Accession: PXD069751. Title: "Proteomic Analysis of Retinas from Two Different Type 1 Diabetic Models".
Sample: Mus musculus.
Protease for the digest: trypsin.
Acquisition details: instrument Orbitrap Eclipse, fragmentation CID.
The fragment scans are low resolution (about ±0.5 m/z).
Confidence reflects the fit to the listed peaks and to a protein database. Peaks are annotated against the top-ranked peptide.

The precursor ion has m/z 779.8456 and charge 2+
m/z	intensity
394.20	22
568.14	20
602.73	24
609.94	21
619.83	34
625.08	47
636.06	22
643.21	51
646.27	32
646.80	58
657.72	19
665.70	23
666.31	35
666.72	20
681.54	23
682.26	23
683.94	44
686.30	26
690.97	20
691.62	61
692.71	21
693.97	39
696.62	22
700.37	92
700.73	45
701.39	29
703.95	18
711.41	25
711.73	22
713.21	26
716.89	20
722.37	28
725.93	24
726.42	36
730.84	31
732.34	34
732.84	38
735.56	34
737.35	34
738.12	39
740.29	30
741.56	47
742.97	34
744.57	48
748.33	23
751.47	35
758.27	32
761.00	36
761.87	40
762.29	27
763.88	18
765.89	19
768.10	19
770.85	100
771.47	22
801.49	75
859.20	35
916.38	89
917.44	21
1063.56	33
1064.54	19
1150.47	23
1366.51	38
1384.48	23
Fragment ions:
  700.37 y6
  801.49 y7
  916.38 y8
  1063.56 y9
  1150.47 y10
  751.47 y13(2+)
  643.21 b6
  758.27 b7
  859.20 b8
  1384.48 b13
  682.26 y6-H2O
  740.29 b7-H2O
  1366.51 b13-H2O
  770.85 prec-H2O(2+)
  917.44 y8 isotope
  1064.54 y9 isotope
ID: GTFCSFDTPDEAIR, probability 0.99
Elemental formula: C67H99N17O24S
Calculated monoisotopic mass: 1557.6770 Da
Precursor mass error: -0.2 ppm
Cleavages seen: 7 of 13
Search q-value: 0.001
Measured neutral mass: 1557.677 Da
Order taken from the database: T2-C4, P9-I13